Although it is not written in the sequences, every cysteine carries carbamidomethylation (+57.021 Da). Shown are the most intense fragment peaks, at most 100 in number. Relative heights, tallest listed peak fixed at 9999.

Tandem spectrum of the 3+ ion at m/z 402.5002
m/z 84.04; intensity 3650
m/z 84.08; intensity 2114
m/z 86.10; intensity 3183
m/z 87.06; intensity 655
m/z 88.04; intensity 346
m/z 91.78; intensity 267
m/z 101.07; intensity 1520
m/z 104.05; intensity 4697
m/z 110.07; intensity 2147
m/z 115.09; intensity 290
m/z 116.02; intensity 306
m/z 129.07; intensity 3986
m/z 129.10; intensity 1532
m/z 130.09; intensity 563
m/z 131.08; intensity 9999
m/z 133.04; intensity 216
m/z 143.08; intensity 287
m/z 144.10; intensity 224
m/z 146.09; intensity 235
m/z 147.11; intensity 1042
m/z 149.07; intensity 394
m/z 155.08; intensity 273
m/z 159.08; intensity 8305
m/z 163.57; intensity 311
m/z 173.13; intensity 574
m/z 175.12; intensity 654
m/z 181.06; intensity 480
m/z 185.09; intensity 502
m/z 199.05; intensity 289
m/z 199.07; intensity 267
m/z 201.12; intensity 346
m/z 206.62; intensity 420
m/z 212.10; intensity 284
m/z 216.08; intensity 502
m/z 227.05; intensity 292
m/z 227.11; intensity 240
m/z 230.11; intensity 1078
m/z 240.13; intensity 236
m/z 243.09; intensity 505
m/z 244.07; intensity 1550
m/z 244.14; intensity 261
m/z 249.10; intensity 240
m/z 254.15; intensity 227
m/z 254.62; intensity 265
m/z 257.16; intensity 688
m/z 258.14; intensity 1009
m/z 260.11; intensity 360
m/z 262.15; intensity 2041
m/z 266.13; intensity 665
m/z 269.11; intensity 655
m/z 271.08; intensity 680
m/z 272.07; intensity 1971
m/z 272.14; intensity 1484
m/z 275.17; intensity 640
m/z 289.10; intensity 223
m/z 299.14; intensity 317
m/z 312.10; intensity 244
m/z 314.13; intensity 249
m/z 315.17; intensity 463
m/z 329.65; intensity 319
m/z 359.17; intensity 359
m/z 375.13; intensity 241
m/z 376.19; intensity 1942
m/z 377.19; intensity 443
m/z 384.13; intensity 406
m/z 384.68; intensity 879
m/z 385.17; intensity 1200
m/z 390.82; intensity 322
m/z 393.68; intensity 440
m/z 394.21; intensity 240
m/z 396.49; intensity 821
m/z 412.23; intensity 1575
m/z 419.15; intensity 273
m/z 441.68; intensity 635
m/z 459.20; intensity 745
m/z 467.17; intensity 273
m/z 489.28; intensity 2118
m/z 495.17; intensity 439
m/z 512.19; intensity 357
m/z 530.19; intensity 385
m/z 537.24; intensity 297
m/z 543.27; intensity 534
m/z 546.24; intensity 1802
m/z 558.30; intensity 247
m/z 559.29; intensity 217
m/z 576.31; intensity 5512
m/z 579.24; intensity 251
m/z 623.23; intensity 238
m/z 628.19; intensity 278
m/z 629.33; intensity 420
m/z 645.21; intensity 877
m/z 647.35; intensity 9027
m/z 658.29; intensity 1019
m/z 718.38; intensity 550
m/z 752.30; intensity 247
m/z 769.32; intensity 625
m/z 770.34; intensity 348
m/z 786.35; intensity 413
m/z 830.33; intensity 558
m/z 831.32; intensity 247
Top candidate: QCMQDMHQK, probability 0.99
Elemental formula: C46H76N16O16S3; Calculated monoisotopic mass: 1204.4787 Da; Precursor error: +0.0 ppm; Bonds covered: 7 of 8; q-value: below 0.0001; From protein: Phosducin (Pdc, Q9QW08); Position in protein: 94-102; Taxon: Mus musculus; Measured neutral mass: 1204.479 Da; Stretches of unproven order: Q1-C2
Identified fragments: 84.04 = imm. Q-NH3, 84.08 = imm. K-NH3, 88.04 = imm. D, 101.07 = a(1), 104.05 = imm. M, 110.07 = imm. H, 129.10 = y(1)-H2O, 130.09 = y(1)-NH3, 133.04 = imm. C(cam), 147.11 = y(1), 206.62 = y(3)++, 257.16 = y(2)-H2O, 258.14 = y(2)-NH3, 271.08 = b(2)-H2O, 272.07 = b(2)-NH3, 272.14 = y(4)++, 275.17 = y(2), 289.10 = b(2), 329.65 = y(5)++, 375.13 = int(MQD), 384.13 = int(DMH), 384.68 = y(6)-H2O++, 385.17 = y(6)-NH3++, 393.68 = y(6)++, 396.49 = precursor-H2O+++, 412.23 = y(3), 459.20 = y(7)++, 512.19 = int(QDMH), 530.19 = b(8)++, 543.27 = y(4), 645.21 = b(5)-H2O, 658.29 = y(5), 769.32 = y(6)-NH3, 786.35 = y(6)
Another precursor seems to contribute: SAASLNSR [z=2] - 159.08 = b(2), 175.12 = y(1), 230.11 = b(3), 262.15 = y(2), 376.19 = y(3), 489.28 = y(4), 576.31 = y(5), 647.35 = y(6), 718.38 = y(7)

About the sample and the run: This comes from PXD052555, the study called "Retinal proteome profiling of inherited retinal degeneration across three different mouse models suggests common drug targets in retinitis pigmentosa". The sample comes from Mus musculus. Peptides were produced with trypsin as the protease. Spectra were acquired by HCD fragmentation; the instrument was Q Exactive.